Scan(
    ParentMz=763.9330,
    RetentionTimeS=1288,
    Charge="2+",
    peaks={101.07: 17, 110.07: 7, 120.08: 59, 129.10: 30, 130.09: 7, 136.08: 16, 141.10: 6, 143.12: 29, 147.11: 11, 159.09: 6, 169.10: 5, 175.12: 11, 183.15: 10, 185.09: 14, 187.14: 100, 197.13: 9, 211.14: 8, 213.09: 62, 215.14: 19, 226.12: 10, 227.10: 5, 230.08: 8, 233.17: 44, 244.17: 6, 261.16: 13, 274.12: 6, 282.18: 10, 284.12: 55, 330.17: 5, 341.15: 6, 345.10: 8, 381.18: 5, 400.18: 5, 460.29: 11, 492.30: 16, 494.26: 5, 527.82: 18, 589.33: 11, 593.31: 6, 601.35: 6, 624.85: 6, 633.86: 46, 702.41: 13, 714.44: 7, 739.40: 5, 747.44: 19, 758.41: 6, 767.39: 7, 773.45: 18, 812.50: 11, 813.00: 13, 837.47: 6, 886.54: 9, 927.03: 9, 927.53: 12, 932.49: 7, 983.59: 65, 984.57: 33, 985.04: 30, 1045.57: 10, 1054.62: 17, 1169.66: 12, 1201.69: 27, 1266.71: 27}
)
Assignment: LFPDAPLALEANKK
Confidence in the match: confident
Modified residues: none; Formula: C71H115N17O20; Calculated monoisotopic mass: 1525.8504 Da; Error: +0.7 ppm; Protein's organism: Pteropus alecto; Residues the ladder does not order: L1-F2, A11-K13
Assigned peaks:
120.08,imm. F
129.10,y1-H2O
130.09,y1-NH3
147.11,y1
233.17,a2
261.16,b2
282.18,internal APL
284.12,internal PDA
381.18,internal PDAP
460.29,y4
492.30,y9++
494.26,internal PDAPL
527.82,y10++
589.33,y5
624.85,y12-H2O++
633.86,y12++
702.41,y6
773.45,y7
886.54,y8
983.59,y9
1054.62,y10
1169.66,y11
1266.71,y12

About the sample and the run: The sample was prepared from Pteropus alecto. The study asks whether bat cells use antiviral RNA interference and how Dicer and pattern-recognition receptors such as RIG-I engage viral double-stranded RNA. Bat kidney cells (PaKi) were infected with Sindbis virus, and dsRNA-bound proteins were pulled down with the J2 anti-dsRNA antibody or control IgG, in triplicate, for proteomic comparison. The sample: strain: PaKi (bat kidney cell line); material: cell lysate immunoprecipitate; treatment: Sindbis virus (SINV-GFP) infection; dose: MOI 0.5; time: 24 h post infection; extract: J2 anti-dsRNA antibody pull-down. The digesting enzyme was trypsin. Which instrument and fragmentation? Q Exactive HF and HCD.